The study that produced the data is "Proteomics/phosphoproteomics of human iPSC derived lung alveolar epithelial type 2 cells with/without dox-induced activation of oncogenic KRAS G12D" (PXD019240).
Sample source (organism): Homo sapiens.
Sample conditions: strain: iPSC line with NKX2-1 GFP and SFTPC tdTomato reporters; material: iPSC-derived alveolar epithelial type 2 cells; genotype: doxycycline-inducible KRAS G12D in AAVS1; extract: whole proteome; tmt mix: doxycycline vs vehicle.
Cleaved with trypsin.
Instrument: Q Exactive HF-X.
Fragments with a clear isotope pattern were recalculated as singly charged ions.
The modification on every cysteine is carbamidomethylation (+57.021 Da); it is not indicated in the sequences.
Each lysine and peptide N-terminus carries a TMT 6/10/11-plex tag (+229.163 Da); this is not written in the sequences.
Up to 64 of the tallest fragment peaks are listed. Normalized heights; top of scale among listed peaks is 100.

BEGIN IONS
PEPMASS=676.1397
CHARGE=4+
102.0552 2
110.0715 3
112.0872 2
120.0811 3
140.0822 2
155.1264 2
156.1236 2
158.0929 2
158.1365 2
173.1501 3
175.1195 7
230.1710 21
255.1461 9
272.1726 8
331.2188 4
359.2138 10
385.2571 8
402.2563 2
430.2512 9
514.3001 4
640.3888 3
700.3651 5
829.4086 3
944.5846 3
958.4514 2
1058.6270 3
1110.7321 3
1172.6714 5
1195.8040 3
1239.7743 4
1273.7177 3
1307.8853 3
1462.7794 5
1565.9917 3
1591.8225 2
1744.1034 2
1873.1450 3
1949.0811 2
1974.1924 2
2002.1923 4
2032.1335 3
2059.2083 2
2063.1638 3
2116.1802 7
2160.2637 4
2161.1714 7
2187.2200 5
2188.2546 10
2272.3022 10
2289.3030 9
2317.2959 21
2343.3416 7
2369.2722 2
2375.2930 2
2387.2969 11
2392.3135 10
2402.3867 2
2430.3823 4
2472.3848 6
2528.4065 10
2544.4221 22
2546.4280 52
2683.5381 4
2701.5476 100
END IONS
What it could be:
1) EAPILKEFKEEGEEIPR	almost certain, 99%
Modified residues: only the fixed ones | Elemental formula: C114[13C]12H204N25[15N]3O36 | Calculated mass: 2700.5307 Da | Precursor mass error: -0.4 ppm | Matched intensity: 63% | Protein: Apoptotic chromatin condensation inducer in the nucleus (ACIN1, Q9UKV3) | Protein's organism: Homo sapiens | Observed mass: 2700.530 Da | Residues whose order the peaks leave open: P3-I4, F8-K9
Ions assigned:
102.0552,Imm-E
112.0872,Imm-R-NH3
120.0811,Imm-F
158.0929,y1-NH3+
175.1195,y1+
230.1710,intact tag
255.1461,y2-NH3+
272.1726,y2+
331.2188,a1+
359.2138,b1+
385.2571,y3+
402.2563,a2+
430.2512,b2+
514.3001,y4+
640.3888,b4+
700.3651,y6+
829.4086,y7+
958.4514,y8+
1110.7321,b6+
1239.7743,b7+
1462.7794,y10+
1591.8225,y11+
1744.1034,b9+
1873.1450,b10+
1949.0811,y12+
1974.1924,a11+
2002.1923,b11+
2059.2083,b12+
2160.2637,a13+
2188.2546,b13+
2272.3022,y15+
2289.3030,a14+
2317.2959,b14+
2343.3416,y16+
2402.3867,a15+
2430.3823,b15+
2701.5476,precursor+